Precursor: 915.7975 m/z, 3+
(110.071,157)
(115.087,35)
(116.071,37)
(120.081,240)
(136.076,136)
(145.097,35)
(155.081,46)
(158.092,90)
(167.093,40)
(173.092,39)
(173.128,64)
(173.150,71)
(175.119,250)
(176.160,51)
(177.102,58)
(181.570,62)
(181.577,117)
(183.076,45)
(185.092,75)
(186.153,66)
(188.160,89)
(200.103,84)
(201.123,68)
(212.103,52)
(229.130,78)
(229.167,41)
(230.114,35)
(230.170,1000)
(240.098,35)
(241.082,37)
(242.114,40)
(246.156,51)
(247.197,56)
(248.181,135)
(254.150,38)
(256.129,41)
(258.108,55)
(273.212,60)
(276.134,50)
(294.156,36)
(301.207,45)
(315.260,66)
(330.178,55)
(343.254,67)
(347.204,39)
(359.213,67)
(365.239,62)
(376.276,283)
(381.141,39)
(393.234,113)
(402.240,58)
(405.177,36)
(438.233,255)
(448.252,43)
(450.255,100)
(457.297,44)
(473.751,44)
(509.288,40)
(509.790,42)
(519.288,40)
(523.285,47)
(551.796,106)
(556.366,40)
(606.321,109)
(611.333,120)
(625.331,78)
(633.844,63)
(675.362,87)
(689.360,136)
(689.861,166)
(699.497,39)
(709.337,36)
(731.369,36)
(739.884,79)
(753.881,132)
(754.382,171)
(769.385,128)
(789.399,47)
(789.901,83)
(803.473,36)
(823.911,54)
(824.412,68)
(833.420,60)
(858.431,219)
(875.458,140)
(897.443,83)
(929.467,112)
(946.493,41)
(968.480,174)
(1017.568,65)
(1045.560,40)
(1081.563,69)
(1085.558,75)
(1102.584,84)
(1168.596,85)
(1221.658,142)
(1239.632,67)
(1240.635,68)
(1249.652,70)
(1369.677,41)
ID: (tmt)-YGPRGDAVGFQEASLAQYSATTAR (confident, 99%)
Mods: a TMT 6/10/11-plex tag on the N-terminus; Calculated monoisotopic mass: 2744.3721 Da; Precursor mass error: -0.5 ppm; Share of listed intensity explained: 68%; Bond coverage: 20 of 23; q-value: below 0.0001; Protein match: Protein bassoon (Bsn, O88737); Protein positions: 2078-2101; Organism: Mus musculus; Observed mass: 2744.371 Da; Stretches of unproven order: P3-D6
What each peak is: 120.081 is immonium F, 136.076 is immonium Y, 145.097 is internal AT-CO, 155.081 is internal GP, 158.092 is y1-NH3, 173.092 is internal AT, 173.128 is internal SL-CO, 175.119 is y1, 200.103 is internal AQ, 201.123 is internal SL, 229.130 is y2-NH3, 230.114 is internal QE-CO, 230.170 is cleaved tag, 240.098 is internal QE-H2O, 246.156 is y2, 258.108 is internal QE, 276.134 is internal FQ, 330.178 is y3-NH3, 347.204 is y3, 365.239 is a1, 393.234 is b1, 405.177 is internal FQE, 438.233 is b6^2, 448.252 is y4, 450.255 is b2, 473.751 is b7^2, 519.288 is y5, 523.285 is b8^2, 551.796 is b9^2, 606.321 is y6, 625.331 is b10^2, 689.360 is b11^2, 689.861 is b11^2+i, 753.881 is b12^2, 754.382 is b12^2+i, 769.385 is y7, 789.399 is b13^2, 789.901 is b13^2+i, 823.911 is b14-H2O^2, 824.412 is b14-H2O^2+i, 858.431 is b6-NH3, 875.458 is b6, 897.443 is y8, 929.467 is b7-NH3, 946.493 is b7, 968.480 is y9, 1017.568 is a8, 1045.560 is b8, 1081.563 is y10, 1085.558 is b9-NH3, 1102.584 is b9, 1168.596 is y11, 1221.658 is a10, 1239.632 is y12, 1240.635 is y12+i, 1249.652 is b10

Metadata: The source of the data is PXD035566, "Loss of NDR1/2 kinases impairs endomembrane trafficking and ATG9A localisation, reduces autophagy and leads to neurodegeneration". The specimen is from Mus musculus. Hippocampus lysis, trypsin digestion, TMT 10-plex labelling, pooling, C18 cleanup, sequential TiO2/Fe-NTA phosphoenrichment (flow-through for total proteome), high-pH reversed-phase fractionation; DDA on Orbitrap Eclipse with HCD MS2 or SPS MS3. Conditions of this sample: strain: C57BL/6J background; material: hippocampus; time: postnatal day 20; extract: total proteome (phospho-enrichment flow-through), high-pH reversed-phase fraction; tmt mix: 5 control and 5 Ndr1/2 double knockout hippocampi; fraction: high-pH fraction 4. Proteins were subjected to digestion with trypsin. Acquisition details: instrument Orbitrap Eclipse, fragmentation HCD.